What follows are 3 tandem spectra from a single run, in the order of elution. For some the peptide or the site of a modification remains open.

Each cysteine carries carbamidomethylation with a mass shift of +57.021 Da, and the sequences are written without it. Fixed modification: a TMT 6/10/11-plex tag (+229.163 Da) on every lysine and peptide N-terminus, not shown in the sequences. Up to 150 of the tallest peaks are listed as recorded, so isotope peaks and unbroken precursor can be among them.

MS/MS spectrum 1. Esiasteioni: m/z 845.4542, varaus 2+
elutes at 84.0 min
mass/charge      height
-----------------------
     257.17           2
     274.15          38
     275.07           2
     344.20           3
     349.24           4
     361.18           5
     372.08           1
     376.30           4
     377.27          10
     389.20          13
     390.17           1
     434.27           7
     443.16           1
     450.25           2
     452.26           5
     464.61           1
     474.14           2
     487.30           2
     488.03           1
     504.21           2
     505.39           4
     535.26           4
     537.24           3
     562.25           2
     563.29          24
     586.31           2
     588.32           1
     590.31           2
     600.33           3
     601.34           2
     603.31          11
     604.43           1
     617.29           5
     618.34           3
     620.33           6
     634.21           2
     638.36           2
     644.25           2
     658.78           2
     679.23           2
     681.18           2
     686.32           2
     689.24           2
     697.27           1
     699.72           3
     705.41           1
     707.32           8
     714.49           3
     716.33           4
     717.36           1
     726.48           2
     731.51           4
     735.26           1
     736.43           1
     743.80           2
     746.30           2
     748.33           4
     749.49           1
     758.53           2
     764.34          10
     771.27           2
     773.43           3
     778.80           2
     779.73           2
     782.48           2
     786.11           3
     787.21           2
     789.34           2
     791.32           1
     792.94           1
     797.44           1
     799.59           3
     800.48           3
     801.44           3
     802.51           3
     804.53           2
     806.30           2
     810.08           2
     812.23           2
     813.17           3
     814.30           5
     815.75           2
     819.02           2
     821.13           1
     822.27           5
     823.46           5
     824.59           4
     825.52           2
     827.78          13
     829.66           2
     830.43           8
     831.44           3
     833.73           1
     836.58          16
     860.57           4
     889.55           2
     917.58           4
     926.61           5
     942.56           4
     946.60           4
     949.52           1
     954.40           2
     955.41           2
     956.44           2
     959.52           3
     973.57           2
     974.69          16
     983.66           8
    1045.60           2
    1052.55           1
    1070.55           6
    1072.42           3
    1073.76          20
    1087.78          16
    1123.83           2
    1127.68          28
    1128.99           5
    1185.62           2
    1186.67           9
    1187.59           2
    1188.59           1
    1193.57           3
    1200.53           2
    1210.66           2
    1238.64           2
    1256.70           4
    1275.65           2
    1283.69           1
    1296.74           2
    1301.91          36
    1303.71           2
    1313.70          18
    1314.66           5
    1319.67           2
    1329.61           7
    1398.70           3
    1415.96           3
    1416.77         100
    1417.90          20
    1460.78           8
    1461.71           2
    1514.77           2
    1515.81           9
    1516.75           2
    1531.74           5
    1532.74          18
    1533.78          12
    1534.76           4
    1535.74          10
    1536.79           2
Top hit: FGQ[Deamidated]GSGPIVLDDVR
Conf.: confident
Matched intensity: 58%
Measured neutral mass: 1688.894 Da
Order not fixed by the main ion series: P7-I8
Peaks accounted for:
274.15	y2
349.24	a1
377.27	b1
389.20	y3
390.17	y3 isotope
434.27	b2
504.21	y4
535.26	a3
563.29	b3
600.33	y5-NH3
601.34	y5-NH3 isotope
603.31	b4-NH3
604.43	b4-NH3 isotope
617.29	y5
620.33	b4
707.32	b5
716.33	y6
717.36	y6 isotope
764.34	b6
836.58	precursor-H2O^2
926.61	y8
974.69	b8
983.66	y9
1070.55	y10
1073.76	b9
1127.68	y11
1186.67	b10
1187.59	b10 isotope
1238.64	y12-H2O
1256.70	y12
1301.91	b11
1313.70	y13
1314.66	y13 isotope
1398.70	b12-H2O
1416.77	b12
1417.90	b12 isotope
1515.81	b13
1516.75	b13 isotope

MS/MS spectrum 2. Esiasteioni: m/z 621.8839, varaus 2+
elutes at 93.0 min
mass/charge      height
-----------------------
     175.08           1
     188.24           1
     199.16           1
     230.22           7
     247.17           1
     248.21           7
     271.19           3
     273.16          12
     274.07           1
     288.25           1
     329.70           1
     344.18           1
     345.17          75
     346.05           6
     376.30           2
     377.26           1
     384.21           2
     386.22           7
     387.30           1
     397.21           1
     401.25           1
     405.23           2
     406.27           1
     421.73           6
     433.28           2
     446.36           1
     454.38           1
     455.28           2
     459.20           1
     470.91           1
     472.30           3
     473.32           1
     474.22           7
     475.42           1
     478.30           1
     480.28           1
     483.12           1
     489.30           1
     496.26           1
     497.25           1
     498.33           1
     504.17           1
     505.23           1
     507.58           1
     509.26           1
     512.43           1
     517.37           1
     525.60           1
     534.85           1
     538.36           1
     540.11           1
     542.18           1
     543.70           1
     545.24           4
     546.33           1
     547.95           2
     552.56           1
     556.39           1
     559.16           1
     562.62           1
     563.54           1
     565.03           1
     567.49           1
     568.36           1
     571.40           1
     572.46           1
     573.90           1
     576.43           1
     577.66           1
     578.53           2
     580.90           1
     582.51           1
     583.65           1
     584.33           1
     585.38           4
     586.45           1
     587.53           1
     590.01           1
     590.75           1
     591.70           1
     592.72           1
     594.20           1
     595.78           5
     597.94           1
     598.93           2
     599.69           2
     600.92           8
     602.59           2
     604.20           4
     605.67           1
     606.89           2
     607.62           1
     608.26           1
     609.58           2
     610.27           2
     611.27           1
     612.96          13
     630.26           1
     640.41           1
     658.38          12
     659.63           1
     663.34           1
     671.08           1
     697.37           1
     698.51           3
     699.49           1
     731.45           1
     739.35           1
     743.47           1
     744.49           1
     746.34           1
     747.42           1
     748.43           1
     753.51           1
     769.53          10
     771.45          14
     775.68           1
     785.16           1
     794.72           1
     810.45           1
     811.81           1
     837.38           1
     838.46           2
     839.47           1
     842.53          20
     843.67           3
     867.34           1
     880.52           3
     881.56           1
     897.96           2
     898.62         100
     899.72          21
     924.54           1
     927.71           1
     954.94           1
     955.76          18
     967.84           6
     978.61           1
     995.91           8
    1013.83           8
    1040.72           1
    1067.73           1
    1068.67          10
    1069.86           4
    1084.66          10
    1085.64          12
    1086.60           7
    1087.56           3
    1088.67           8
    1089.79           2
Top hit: N[Deamidated]EALIALLR
Conf.: confident
Matched intensity: 59%
Measured neutral mass: 1241.753 Da
Order not fixed by the main ion series: none
Peaks accounted for:
271.19	y2-NH3
345.17	b1
384.21	y3-NH3
472.30	y4
473.32	y4 isotope
474.22	b2
475.42	b2 isotope
545.24	b3
546.33	b3 isotope
585.38	y5
586.45	y5 isotope
612.96	precursor-H2O^2
658.38	b4
698.51	y6
699.49	y6 isotope
769.53	y7
771.45	b5
842.53	b6
843.67	b6 isotope
880.52	y8-H2O
881.56	y8-H2O isotope
898.62	y8
899.72	y8 isotope
955.76	b7
1068.67	b8
1069.86	b8 isotope

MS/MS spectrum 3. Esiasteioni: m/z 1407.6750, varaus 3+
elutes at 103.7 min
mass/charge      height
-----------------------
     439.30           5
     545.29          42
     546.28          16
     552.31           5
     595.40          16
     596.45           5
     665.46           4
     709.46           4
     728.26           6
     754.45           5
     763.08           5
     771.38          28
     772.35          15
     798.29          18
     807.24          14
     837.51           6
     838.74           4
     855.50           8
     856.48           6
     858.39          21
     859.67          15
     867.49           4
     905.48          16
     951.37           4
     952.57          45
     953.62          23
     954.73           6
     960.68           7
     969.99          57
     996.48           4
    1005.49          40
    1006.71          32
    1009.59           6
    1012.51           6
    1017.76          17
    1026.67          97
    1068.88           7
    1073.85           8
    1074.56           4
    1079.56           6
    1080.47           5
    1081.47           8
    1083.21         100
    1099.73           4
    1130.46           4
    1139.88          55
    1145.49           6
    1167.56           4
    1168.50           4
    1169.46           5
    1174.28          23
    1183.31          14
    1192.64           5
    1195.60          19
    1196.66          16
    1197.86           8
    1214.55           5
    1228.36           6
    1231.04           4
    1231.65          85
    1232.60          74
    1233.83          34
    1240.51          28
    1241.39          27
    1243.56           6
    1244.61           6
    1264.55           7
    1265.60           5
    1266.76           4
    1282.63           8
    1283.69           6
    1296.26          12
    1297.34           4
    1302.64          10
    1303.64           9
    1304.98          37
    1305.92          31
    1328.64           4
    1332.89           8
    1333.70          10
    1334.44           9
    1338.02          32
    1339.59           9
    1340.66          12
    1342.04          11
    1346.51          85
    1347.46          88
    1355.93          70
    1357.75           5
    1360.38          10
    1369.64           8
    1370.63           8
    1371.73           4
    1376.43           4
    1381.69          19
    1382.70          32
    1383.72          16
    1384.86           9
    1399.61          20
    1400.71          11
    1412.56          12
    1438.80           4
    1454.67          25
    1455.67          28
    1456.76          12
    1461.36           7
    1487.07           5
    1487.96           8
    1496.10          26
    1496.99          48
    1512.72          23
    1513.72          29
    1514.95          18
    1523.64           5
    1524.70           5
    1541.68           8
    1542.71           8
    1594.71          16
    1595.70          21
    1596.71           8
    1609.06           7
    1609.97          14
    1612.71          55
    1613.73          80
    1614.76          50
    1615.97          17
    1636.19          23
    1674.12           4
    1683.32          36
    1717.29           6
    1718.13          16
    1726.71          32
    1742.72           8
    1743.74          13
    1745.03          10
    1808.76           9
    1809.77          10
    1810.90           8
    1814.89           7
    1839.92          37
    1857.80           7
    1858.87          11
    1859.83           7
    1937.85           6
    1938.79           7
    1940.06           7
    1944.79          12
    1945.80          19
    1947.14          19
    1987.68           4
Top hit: LHDNQN[Deamidated]GWSGDSAPVELILSDETLPAPEFSPEPESGR
Conf.: leaning
Competing matches: LHDN[Deamidated]QNGWSGDSAPVELILSDETLPAPEFSPEPESGR (doubtful)
Localization is not certain.
Measured neutral mass: 4220.003 Da
Peaks accounted for (first sequence):
545.29	y5
546.28	y5 isotope
595.40	b3
596.45	b3 isotope
709.46	b4
754.45	y7-NH3
771.38	y7
772.35	y7 isotope
807.24	b13^2 or y15^2
837.51	b5
855.50	b14^2
858.39	y8
952.57	b6
953.62	b6 isotope
1005.49	y9
1009.59	b7
1195.60	b8
1196.66	b8 isotope
1214.55	y11-NH3
1231.65	y11
1232.60	y11 isotope
1240.51	b21^2
1264.55	b9-H2O
1282.63	b9
1283.69	b9 isotope
1302.64	y12
1303.64	y12 isotope
1304.98	b22^2 or y24^2
1339.59	b10
1340.66	y25^2
1381.69	y13-H2O
1399.61	y13
1400.71	y13 isotope
1454.67	b11
1455.67	b11 isotope
1496.10	b26^2
1512.72	y14
1513.72	y29^2 or a12
1523.64	b12-H2O
1524.70	b12-NH3
1541.68	b12
1542.71	b12 isotope
1594.71	b13-H2O
1595.70	b13-NH3 or y15-H2O
1609.06	b28^2
1612.71	b13
1613.73	y15
1614.76	y15 isotope
1742.72	y16
1808.76	b15
1809.77	b15 isotope
1857.80	y17
1937.85	b16
1938.79	b16 isotope
1940.06	y36^2
1944.79	y18

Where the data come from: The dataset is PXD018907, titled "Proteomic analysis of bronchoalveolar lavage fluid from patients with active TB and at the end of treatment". In terms of species, the sample is from Homo sapiens. Recorded for this sample: material: bronchoalveolar lavage fluid supernatant; mixed groups: active TB pretreatment and end of treatment in one TMT set; extract: albumin and IgG depleted, C18 StageTip fractionated peptides; fraction: fraction 3. The protease used was trypsin. Run on Orbitrap Fusion Lumos, fragmented with CID. Low-resolution MS/MS; allow 0.5 m/z on fragment masses.